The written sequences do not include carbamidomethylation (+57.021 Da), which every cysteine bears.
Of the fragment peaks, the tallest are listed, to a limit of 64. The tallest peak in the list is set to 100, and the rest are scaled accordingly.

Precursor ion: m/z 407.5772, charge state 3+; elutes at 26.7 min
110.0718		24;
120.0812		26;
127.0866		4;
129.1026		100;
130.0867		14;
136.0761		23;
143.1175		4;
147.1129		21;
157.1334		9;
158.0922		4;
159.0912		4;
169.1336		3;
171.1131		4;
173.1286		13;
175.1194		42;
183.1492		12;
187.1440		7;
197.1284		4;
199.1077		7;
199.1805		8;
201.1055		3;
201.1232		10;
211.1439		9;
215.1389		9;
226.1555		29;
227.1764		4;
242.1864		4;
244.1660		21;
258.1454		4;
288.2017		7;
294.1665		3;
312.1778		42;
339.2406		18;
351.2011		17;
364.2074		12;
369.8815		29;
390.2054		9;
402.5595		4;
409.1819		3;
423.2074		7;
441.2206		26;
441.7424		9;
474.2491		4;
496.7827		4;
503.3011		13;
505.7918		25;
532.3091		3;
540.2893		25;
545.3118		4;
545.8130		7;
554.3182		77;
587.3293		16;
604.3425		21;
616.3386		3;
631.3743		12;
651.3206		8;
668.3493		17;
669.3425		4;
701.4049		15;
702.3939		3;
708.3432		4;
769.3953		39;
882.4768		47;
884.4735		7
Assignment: PIKLTQVEHR
Probability: 0.98
Modifications: none; Chemical formula: C54H93N17O15; Mass error: +5.0 ppm; Matched intensity: 37%; From protein: Pigment epithelium-derived factor (SERPINF1, P36955); Protein positions: 350-359; Precursor neutral mass: 1219.710 Da; Order taken from the database: P1-I2
Ions assigned:
ion	m/z
imm. H	110.07
y1-17	158.09
y1	175.12
a2	183.15
b2	211.14
y2-18	294.17
y2	312.18
b3	339.24
y3-18	423.21
y3	441.22
y7^2+	441.74
y8-18^2+	496.78
y8^2+	505.79
y4	540.29
y5-17	651.32
y5	668.35
y6	769.40
y7	882.48

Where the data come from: The sample was prepared from Homo sapiens. Protease for the digest: trypsin. Fragmentation | HCD.